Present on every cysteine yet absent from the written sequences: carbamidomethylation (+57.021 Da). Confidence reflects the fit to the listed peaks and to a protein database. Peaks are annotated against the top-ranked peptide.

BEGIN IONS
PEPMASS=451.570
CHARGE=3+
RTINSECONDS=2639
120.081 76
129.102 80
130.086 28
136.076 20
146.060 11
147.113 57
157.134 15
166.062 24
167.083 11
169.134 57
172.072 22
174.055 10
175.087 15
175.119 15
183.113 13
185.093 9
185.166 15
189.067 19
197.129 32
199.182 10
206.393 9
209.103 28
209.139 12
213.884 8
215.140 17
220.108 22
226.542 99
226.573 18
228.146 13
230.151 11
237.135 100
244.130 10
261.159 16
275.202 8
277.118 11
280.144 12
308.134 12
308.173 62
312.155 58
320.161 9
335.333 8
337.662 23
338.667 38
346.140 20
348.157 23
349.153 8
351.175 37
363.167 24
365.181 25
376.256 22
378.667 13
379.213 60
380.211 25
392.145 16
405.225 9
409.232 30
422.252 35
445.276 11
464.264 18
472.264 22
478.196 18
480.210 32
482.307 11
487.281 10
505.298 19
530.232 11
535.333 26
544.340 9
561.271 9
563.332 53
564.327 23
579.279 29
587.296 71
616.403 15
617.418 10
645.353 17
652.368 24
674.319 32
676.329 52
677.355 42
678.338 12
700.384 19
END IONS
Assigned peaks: 147.113 [y1], 365.181 [y2], 480.210 [y3], 579.279 [y4], 676.329 [y5], 338.667 [y5 2+], 237.135 [b2], 308.173 [b3], 379.213 [b4], 563.332 [b6], 129.102 [y1-H2O], 130.086 [y1-NH3], 348.157 [y2-NH3], 561.271 [y4-H2O], 209.139 [a2], 535.333 [a6], 312.155 [int. PVD]
Putative peptide: VHAAALNPVDW[+31.9898]K - 90%
PTMs: dioxidation on W11
Calculated mass: 1351.6884 Da
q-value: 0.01
Protein match: Enoyl reductase (ER) domain-containing protein (FOMPIDRAFT_1023738, S8FFX6)
Location: 35-46
Measured neutral mass: 1351.688 Da
Order not fixed by the main ion series: V1-H2, A5-L6

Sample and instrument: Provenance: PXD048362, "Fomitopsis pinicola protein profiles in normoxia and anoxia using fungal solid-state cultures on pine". Sample species: Fomitopsis pinicola. Digestion: trypsin. MS/MS acquired on Orbitrap Exploris 480.